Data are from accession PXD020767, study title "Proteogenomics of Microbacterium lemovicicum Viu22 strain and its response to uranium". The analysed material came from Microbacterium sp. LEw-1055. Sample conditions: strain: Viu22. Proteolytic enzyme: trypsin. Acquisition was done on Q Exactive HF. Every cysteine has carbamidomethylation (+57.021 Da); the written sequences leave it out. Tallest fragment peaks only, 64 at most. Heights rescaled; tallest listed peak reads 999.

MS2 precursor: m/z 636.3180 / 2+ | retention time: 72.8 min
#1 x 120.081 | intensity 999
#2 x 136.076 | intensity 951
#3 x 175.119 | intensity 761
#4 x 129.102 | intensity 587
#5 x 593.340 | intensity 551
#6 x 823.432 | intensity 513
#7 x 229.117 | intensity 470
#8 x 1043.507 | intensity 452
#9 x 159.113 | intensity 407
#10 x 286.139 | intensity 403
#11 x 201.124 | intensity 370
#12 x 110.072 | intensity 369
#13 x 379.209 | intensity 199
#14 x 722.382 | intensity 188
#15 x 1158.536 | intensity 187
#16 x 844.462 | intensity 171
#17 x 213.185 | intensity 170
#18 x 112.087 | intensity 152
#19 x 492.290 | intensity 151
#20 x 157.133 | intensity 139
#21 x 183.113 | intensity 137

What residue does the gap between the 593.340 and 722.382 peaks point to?
The separation is 129.042, consistent with glutamate (E) at residue mass 129.043.

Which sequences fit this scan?
IDGYTETIFGR
Estimated confidence: firm

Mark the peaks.
y1 +R = 175.119, y3 +FG = 379.209, y4 +I = 492.290, y5 +T = 593.340, y6 +E = 722.382, y7 +T = 823.432, y9 +GY = 1043.507, y10 +D = 1158.536, b2 +ID = 229.117, b3 +G = 286.139, a2 = 201.124, R-NH3 immonium = 112.087, F immonium = 120.081, Y immonium = 136.076